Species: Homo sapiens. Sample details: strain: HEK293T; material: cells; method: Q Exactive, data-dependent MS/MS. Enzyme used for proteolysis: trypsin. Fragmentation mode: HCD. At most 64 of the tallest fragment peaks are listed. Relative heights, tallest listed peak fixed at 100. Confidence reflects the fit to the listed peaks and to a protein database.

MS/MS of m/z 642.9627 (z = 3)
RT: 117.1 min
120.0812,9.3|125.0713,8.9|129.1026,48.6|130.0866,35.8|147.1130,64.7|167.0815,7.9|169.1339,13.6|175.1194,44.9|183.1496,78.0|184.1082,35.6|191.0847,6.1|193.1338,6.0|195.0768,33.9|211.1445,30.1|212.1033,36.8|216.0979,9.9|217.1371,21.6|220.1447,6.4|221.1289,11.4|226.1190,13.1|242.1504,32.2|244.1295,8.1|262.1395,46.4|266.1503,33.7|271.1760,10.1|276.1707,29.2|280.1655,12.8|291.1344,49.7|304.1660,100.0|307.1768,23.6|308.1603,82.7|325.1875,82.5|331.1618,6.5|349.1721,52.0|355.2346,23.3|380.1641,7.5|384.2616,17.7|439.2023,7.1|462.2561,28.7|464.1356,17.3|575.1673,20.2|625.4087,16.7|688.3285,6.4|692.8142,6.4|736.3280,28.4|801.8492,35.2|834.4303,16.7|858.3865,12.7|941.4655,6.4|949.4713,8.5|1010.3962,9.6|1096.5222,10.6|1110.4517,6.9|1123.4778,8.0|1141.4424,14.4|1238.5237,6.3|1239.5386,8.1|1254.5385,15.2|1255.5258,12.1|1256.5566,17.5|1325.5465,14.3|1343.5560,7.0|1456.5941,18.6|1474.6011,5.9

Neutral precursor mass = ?
A neutral mass of 1925.866 Da follows from (m/z − 1.00728) × 3.

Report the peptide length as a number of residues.
16 residues.

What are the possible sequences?
* NPIMSQC(+57.02)FDRSELSDK [almost certain]

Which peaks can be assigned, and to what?
308.1603: b3-17 | 325.1875: b3 | 183.1496: PI-28 internal | 147.1130: y1 | 349.1721: y3 | 129.1026: y1-18 | 262.1395: y2 | 212.1033: b2 | 130.0866: y1-17 | 184.1082: a2 | 801.8492: y13(2+) | 195.0768: b2-17 | 211.1445: PI internal | 462.2561: y4 | 736.3280: y12(2+) | 307.1768: b3-18 | 1256.5566: y10 | 834.4303: y7 | 858.3865: y14(2+) | 1096.5222: y9 | 216.0979: SQ internal | 120.0812: immonium F | 244.1295: y2-18 | 1239.5386: y10-17 | 439.2023: b4-17 | 331.1618: y3-18 | 692.8142: y11(2+)

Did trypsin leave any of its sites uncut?
Yes; the enzyme missed 1, after R10.

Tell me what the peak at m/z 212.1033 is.
m/z 212.1033, ion b2, the first 2 residues (NP), charge 1+.